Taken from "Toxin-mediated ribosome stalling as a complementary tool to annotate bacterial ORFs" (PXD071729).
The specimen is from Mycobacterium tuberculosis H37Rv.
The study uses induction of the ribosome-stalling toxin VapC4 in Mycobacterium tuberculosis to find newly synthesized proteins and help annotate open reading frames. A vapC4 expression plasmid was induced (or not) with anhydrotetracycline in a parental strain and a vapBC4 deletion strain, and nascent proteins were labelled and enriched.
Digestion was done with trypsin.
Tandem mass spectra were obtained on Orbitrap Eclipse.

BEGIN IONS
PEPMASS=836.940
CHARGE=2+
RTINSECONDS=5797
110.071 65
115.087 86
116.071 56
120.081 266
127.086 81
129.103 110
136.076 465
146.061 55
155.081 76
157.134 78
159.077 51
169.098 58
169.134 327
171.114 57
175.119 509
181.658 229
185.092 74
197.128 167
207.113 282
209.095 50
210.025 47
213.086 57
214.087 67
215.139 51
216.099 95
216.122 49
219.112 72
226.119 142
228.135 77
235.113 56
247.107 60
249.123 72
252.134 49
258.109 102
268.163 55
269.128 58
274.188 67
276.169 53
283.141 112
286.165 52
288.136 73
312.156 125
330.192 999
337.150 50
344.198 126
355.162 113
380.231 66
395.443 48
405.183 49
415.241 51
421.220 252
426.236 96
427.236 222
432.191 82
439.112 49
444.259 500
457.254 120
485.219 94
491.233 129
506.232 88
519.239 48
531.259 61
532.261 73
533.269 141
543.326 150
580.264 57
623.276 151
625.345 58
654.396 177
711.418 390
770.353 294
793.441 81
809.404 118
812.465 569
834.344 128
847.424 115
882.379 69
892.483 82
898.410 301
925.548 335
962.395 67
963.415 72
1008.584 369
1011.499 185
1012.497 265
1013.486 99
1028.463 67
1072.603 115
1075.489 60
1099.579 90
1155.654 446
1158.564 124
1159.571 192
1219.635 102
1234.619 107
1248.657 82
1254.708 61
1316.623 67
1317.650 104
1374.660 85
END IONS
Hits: {"AADPVFM[Oxidation]LTGPIPATR": "very strong, 99%"}
Formula: C75H121N19O22S; Calculated mass: 1671.8654 Da; Matched intensity: 33%; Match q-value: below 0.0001; Protein's organism: Mycobacterium tuberculosis; Precursor neutral mass: 1671.865 Da
Identified fragments: 115.087 (a2); 120.081 (imm F); 175.119 (y1); 258.109 (b3); 276.169 (y2); 312.156 (int DPV); 337.150 (b4-H2O); 344.198 (int PVF); 355.162 (b4); 427.236 (y4-NH3); 444.259 (y4); 491.233 (int PVFM[Oxidation]); 654.396 (y6); 711.418 (y7); 812.465 (y8); 925.548 (y9); 1008.584 (y10-CH4SO); 1155.654 (y11-CH4SO)